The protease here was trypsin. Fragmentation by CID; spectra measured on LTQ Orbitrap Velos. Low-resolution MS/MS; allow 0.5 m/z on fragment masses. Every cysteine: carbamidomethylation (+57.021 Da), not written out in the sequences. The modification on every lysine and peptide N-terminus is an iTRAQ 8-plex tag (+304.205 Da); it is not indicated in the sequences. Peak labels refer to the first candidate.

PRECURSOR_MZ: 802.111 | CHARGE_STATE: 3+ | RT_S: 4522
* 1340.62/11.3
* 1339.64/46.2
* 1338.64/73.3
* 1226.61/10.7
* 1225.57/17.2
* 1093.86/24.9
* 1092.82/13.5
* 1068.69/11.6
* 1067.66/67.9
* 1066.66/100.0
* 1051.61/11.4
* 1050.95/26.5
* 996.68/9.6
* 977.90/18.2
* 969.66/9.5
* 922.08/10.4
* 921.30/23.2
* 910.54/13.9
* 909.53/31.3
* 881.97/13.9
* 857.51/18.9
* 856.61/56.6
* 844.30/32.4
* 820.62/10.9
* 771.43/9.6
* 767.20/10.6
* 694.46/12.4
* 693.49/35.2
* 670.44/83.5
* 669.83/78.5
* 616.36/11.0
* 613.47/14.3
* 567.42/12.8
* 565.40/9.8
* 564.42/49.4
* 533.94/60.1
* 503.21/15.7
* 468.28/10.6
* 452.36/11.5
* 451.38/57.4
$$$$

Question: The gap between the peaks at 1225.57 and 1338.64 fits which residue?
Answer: Measured gap 113.07 versus residue mass 113.08: a match to leucine or isoleucine (L/I).

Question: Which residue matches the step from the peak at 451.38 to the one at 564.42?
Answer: With a residue mass of 113.08, leucine or isoleucine (L/I) matches the gap of 113.04.

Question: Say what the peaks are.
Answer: {"y1": 451.38, "y2": 564.42, "y3": 693.49, "y5": 969.66, "y6": 1066.66, "y6^2": 533.94, "b1": 468.28, "b2": 567.42, "b6": 909.53, "b7": 996.68, "b9": 1225.57, "b9^2": 613.47, "b10": 1338.64, "b10^2": 669.83, "b14^2": 921.30, "b15^2": 977.90, "y4 or b13^2": 856.61, "y1 13C": 452.36, "y2 13C": 565.40, "y3 13C": 694.46, "b6 13C": 910.54, "y6 13C": 1067.66, "b9 13C": 1226.61, "b10 13C": 1339.64}

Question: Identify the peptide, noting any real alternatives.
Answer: YVDGGISDNLPLYELK, probability 0.99

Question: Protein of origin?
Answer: Patatin-like phospholipase domain-containing protein 2 (Pnpla2, P0C548, Rattus norvegicus), residues 164 to 179.

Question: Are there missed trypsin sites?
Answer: Missed sites: 0.

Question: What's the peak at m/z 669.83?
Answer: Peak m/z 669.83 -> b10^2: the first 10 residues (YVDGGISDNL), charge 2+.

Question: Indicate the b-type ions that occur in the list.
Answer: b1, b2, b6, b7, b9, b10, b14 and b15.